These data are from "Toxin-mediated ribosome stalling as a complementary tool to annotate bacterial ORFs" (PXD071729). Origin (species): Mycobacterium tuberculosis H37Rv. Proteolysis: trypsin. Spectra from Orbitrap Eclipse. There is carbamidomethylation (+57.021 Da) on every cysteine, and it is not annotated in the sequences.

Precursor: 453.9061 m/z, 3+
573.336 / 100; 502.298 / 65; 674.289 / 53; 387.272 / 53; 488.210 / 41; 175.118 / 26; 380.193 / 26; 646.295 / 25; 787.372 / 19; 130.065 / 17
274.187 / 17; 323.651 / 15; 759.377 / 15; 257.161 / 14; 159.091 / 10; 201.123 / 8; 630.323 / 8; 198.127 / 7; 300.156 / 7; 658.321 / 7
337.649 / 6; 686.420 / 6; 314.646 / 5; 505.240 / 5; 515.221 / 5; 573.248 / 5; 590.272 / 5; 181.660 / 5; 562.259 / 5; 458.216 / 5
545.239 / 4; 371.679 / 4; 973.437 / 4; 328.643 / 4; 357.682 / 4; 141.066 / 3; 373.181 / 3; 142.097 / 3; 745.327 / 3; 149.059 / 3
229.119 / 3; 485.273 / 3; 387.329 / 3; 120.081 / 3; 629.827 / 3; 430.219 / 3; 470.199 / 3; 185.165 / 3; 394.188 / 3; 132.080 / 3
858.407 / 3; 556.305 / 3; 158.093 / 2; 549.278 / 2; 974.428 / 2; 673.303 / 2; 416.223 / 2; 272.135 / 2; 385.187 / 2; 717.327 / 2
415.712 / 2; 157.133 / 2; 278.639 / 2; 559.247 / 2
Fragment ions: 175.118 -> y1 +R | 274.187 -> y2 +V | 387.272 -> y3 +I | 502.298 -> y4 +D | 573.336 -> y5 +A | 686.420 -> y6 +L | 629.827 -> y10 2+ | 373.181 -> b3 +TDR | 488.210 -> b4 +D | 674.289 -> b5 +W | 337.649 -> b5 2+ | 787.372 -> b6 +L | 394.188 -> b6 2+ | 858.407 -> b7 +A | 973.437 -> b8 +D | 158.093 -> y1-NH3 | 257.161 -> y2-NH3 | 485.273 -> y4-NH3 | 556.305 -> y5-NH3 | 470.199 -> b4-H2O | 328.643 -> b5-H2O 2+ | 385.187 -> b6-H2O 2+ | 646.295 -> a5 | 759.377 -> a6 | 201.123 -> internal DI-CO | 229.119 -> internal DI | 272.135 -> internal DR | 300.156 -> internal LAD | 458.216 -> internal RDW | 159.091 -> Imm-W
Shortlist:
  TDRDWLADIVR - 0.99
Elemental formula: C59H94N18O19 | Cleavages seen: 9 of 10 | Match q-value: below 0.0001 | From protein: Uncharacterized protein Rv1480 (Rv1480, P9WLX5) | Taxon: Mycobacterium tuberculosis | Observed mass: 1358.696 Da | Stretches of unproven order: D2-R3